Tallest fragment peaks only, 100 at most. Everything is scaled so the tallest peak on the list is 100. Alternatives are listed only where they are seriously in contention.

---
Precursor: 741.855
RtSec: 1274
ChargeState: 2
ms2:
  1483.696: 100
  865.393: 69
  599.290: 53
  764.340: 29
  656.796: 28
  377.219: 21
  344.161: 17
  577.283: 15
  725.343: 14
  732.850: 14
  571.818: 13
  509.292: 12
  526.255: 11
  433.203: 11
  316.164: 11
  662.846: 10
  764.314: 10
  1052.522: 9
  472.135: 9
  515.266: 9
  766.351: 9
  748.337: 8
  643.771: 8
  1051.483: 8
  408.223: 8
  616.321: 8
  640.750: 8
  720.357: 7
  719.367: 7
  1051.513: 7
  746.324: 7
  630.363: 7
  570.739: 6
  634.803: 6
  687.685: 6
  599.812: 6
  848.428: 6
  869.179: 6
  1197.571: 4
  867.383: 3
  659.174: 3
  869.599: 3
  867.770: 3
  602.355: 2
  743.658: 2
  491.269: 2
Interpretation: GIDFK[Carbamidomethyl]TEEETTR - moderate, 75%; or anything else - very low, 25%
Observed mass: 1481.695 Da
Ion assignments:
377.22 → y3
764.34 → y6
865.39 → y7
1197.57 → y9
599.29 → y9++
656.80 → y10++
433.20 → b4
719.37 → b6
848.43 → b7
746.32 → y6-H2O
732.85 → prec-H2O++

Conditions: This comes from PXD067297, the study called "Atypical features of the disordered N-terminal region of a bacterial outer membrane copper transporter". organism=Caulobacter vibrioides NA1000. Experimental condition: strain: NA1000; medium: PYE. Protease for the digest: trypsin. Acquired on timsTOF Pro.